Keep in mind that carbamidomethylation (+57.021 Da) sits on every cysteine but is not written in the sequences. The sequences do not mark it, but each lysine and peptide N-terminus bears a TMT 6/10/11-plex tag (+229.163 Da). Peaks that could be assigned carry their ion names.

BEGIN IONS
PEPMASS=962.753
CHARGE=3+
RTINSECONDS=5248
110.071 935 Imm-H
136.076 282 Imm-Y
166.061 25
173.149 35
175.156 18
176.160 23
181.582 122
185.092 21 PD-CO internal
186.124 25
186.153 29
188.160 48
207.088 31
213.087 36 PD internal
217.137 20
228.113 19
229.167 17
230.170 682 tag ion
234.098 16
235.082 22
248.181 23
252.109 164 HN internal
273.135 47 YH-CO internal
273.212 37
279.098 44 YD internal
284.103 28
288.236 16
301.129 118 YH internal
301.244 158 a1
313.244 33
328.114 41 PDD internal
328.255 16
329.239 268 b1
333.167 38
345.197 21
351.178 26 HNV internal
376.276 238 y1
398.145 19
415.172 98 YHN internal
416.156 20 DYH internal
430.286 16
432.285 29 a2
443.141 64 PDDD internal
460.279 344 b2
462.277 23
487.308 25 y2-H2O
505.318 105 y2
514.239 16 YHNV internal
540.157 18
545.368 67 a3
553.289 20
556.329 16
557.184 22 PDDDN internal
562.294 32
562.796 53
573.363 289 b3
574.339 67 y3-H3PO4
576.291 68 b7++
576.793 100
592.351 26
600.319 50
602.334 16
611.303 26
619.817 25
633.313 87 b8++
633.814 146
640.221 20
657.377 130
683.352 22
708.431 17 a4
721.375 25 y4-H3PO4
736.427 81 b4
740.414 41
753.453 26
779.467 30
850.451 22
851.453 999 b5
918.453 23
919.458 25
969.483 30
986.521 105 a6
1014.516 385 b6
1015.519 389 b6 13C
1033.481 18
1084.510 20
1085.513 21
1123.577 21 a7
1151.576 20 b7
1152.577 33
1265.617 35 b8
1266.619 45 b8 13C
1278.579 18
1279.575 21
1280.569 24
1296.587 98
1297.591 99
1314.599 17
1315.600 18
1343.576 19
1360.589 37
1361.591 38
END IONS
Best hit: VMIYDYHNVPDDDNM(+15.99)M(+15.99)S(+79.97)EK
Conf.: 0.99
Alternative assignments: n/a
PTMs: oxidation on M15, oxidation on M16 and phosphorylation on S17 | Formula: C114[13C]8H187N26[15N]2O44PS3 | Explained intensity: 76% | Bonds covered: 10 of 18 | Protein match: Myosin E, putative (PF3D7_0613900, C6KSY1) | Observed mass: 2885.237 Da | Residues whose order the peaks leave open: V9-S17

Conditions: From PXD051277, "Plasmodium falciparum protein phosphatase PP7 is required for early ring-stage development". Biological source: Plasmodium falciparum 3D7. The sample: strain: 3D7 DiCre PP7-HA:loxP; material: schizonts (saponin-lysed parasite pellet); medium: RPMI 1640 with Albumax II in human erythrocytes; extract: SMOAC phosphopeptide enrichment, basic reversed-phase fractionation; tmt channels: vehicle (DMSO) vs rapamycin-induced PP7 disruption, 5 each; fraction: fraction 4. Protease: trypsin. Instrument: Orbitrap Eclipse, HCD.